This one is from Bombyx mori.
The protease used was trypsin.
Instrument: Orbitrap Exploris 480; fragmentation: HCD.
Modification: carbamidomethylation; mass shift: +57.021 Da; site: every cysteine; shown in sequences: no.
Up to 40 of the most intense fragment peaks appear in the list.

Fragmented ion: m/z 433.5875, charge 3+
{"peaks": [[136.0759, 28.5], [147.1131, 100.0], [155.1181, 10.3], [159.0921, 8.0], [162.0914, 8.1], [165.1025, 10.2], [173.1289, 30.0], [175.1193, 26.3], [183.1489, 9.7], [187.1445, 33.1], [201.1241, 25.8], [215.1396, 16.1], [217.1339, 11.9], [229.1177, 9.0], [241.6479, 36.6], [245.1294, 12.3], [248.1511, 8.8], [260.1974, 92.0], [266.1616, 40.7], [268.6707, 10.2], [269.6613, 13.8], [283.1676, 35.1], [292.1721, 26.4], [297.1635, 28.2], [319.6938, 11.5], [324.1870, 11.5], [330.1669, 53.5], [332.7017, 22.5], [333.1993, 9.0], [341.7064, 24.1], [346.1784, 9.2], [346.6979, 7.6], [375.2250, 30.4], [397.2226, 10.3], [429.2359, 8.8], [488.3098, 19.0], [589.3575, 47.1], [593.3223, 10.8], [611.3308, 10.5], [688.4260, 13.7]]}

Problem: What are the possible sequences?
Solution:
#1 HKPFTVTIDIK, high, 99%

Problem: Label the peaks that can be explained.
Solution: 147.1131 y(1), 260.1974 y(2), 375.2250 y(3), 488.3098 y(4), 589.3575 y(5), 688.4260 y(6), 266.1616 b(2), 611.3308 b(5), 248.1511 b(2)-H2O, 593.3223 b(5)-H2O, 297.1635 b(5)-H2O++, 346.6979 b(6)-H2O++, 397.2226 b(7)-H2O++, 173.1289 int TV-CO, 187.1445 int TI-CO, 201.1241 int TV, 215.1396 int TI, 217.1339 int PF-CO, 229.1177 int ID, 245.1294 int PF, 330.1669 int TID, 346.1784 int PFT, 429.2359 int VTID